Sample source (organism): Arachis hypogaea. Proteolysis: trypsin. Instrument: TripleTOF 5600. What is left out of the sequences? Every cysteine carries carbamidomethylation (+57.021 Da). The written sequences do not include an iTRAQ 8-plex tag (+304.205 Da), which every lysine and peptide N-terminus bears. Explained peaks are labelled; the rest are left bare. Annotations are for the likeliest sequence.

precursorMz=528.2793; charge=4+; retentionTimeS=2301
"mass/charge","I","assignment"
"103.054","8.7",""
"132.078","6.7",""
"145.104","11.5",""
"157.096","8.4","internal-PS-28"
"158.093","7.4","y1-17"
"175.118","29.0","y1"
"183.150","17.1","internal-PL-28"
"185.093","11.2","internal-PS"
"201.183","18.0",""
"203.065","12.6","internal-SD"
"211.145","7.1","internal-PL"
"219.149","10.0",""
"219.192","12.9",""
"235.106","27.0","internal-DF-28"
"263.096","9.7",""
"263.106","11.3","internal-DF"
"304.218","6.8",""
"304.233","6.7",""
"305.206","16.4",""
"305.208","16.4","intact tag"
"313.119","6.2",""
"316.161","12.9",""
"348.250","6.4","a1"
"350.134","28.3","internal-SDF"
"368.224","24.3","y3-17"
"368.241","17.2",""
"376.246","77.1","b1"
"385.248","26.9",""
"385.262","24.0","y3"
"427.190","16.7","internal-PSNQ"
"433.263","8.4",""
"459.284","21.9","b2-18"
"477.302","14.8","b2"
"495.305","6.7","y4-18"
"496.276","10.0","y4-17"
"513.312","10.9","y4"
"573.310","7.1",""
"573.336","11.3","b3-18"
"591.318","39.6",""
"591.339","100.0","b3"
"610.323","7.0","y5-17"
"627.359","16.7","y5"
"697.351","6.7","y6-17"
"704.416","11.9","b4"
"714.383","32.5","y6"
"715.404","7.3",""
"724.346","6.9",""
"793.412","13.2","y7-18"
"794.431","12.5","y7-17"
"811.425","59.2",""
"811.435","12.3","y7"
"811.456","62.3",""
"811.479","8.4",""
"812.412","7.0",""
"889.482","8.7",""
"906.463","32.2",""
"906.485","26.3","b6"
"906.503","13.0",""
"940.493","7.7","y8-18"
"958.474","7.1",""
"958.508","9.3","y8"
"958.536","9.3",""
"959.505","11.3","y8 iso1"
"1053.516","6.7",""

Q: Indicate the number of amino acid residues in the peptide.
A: A total of 16 residues.

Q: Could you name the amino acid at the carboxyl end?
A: Arginine, i.e. R.

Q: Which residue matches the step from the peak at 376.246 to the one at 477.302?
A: The peaks are 101.056 apart, matching threonine (T) with residue mass 101.048.

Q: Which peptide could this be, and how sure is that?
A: ATNISDFVFPSNQPLR, probability 99%

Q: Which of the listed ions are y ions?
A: y1, y3, y4, y5, y6, y7 and y8.

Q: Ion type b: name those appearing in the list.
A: b1, b2, b3, b4 and b6.

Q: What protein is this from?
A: Tyrosinase copper-binding domain-containing protein (Ahy_B03g063277, A0A444ZWV1), residues 117 to 132; the same sequence is also encoded elsewhere (other genes: 1).

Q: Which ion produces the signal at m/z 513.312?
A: The signal at m/z 513.312 corresponds to y4, namely the last 4 residues (QPLR), charge 1+.